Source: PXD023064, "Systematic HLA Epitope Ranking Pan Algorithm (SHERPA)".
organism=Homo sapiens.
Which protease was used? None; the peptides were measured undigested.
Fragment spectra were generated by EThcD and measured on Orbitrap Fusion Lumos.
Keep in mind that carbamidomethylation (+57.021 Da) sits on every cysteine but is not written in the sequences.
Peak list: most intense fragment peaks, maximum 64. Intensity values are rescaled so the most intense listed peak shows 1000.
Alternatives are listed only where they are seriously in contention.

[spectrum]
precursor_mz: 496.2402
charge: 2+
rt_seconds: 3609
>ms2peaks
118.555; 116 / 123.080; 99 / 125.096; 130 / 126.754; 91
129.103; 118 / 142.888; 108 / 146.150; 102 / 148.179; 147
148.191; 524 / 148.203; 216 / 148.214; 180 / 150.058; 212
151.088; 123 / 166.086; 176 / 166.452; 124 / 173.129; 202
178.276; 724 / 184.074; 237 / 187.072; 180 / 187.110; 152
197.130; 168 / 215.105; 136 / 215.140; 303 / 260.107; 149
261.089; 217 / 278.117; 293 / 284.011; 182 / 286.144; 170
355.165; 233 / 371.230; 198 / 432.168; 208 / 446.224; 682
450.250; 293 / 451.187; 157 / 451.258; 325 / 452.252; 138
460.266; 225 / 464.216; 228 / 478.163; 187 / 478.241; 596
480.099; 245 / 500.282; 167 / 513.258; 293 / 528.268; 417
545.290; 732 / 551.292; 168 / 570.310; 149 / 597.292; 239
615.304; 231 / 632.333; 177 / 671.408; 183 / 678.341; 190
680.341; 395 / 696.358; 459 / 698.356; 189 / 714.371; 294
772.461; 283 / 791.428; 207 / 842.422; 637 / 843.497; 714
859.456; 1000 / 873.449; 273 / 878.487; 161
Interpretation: EIADVSVQM
Chance of being right: 0.98
Elemental formula: C41H70N10O16S; Intensity explained: 37%; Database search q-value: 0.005; Protein: Protein ILRUN (ILRUN, Q9H6K1); Protein's organism: Homo sapiens; Neutral mass: 990.466 Da; Order taken from the database: E1-D4
Peak labels: 150.06: y1, 278.12: y2, 464.22: y4, 528.27: b5, 615.30: b6, 714.37: b7, 842.42: b8, 446.22: c4, 545.29: c5, 632.33: c6, 859.46: c8, 260.11: y2-H2O, 261.09: y2-NH3, 597.29: b6-H2O, 696.36: b7-H2O, 215.14: a2